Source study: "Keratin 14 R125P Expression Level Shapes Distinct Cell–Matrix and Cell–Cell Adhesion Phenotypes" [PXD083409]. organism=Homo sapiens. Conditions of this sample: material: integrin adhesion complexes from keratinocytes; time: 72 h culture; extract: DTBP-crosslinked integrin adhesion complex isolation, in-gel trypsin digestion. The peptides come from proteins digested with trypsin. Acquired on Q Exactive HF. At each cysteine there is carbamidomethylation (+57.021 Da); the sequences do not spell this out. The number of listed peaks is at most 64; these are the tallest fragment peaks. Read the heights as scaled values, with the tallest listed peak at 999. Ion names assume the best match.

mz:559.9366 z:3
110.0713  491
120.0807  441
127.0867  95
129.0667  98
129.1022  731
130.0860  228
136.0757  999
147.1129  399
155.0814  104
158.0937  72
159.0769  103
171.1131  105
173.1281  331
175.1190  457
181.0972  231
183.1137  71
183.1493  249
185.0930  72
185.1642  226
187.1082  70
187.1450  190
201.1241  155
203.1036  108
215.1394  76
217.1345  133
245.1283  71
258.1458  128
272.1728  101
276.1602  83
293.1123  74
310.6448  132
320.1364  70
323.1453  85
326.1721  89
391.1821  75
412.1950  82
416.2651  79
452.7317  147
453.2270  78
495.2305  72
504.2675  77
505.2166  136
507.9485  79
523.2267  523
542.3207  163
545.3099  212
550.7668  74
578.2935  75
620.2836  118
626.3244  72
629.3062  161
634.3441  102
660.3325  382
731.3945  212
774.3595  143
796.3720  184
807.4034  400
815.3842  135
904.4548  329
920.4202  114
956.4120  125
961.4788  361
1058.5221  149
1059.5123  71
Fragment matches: y1 +R at 175.1190 | y3 +QI at 416.2651 | y4 +E at 545.3099 | y5 +D at 660.3325 | y6 +F at 807.4034 | y7 +P at 904.4548 | y7²⁺ at 452.7317 | y8 +G at 961.4788 | y9 +P at 1058.5221 | y10²⁺ +P at 578.2935 | b5 at 523.2267 | b6 +P at 620.2836 | b6²⁺ at 310.6448 | b8 +PG at 774.3595 | y1-NH3 at 158.0937 | b3-H2O at 320.1364 | b5-H2O at 505.2166 | a5 at 495.2305 | internal-HGQ at 323.1453 | immonium H at 110.0713 | immonium F at 120.0807
Ranked matches:
* EAHGQPPGPFDEQIR (very high)
Mods: none
Theoretical neutral mass: 1676.7907 Da
Error: -1.6 ppm
Backbone bonds with an ion: 9 of 14
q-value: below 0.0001
From protein: Undifferentiated embryonic cell transcription factor 1 (UTF1, Q5T230)
Residues: 127-141
Organism: Homo sapiens
Observed mass: 1676.788 Da